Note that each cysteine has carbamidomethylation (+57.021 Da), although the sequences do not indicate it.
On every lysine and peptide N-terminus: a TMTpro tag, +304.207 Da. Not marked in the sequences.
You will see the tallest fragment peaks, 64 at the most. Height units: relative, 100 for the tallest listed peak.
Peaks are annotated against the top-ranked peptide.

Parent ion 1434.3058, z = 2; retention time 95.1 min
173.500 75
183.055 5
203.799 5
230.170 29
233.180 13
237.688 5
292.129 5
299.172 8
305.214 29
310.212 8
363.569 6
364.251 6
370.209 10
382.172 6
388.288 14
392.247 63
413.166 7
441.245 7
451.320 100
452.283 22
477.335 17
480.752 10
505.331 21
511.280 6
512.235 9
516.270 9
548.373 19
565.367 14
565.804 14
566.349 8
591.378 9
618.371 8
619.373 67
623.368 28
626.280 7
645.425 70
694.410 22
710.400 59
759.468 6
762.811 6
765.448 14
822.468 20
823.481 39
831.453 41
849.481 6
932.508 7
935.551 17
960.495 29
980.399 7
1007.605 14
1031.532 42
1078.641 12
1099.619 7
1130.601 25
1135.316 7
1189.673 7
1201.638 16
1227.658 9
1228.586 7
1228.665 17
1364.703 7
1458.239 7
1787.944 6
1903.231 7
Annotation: 451.320 is y1 +K, 548.373 is y2 +P, 645.425 is y3 +P, 759.468 is y4 +N, 452.283 is b1 +F, 565.367 is b2 +L, 694.410 is b3 +E, 765.448 is b4 +A, 822.468 is b5 +G, 935.551 is b6 +I, 1227.658 is b8 +YE, 310.212 is int. VPI, 305.214 is tag ion
Likeliest peptide: FLEAGIYEVPIVITDSGNPPK
Chance of being right: 0.99
Modifications: only the fixed ones
Formula: C121[13C]14H213N25[15N]4O38
Calculated mass: 2866.5977 Da
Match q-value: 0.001
Protein match: Cadherin-2 (Cdh2, Q9Z1Y3)
Location: 670-690
Protein's organism: Rattus norvegicus
Order not shown by the fragments: Y7-E8, V9-G17
Looks chimeric with: SINPDEAVAYGAAVQAAILSGDK, 2+, precursor 1434.78. Ions: 505.331 is b2, 566.349 is y2, 619.373 is b3, 623.368 is y3, 710.400 is y4, 823.481 is y5, 831.453 is b5, 960.495 is b6, 1007.605 is y7, 1031.532 is b7, 1078.641 is y8, 1130.601 is b8, 1201.638 is b9, 1364.703 is b10

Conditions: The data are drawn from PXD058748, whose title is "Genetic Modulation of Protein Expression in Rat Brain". Organism of origin: Rattus norvegicus. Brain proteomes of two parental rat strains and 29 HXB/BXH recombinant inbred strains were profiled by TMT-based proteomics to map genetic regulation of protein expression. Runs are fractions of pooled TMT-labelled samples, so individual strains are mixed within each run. The sample: material: whole brain. Peptides were produced with trypsin as the protease. Acquired on Orbitrap Fusion with HCD.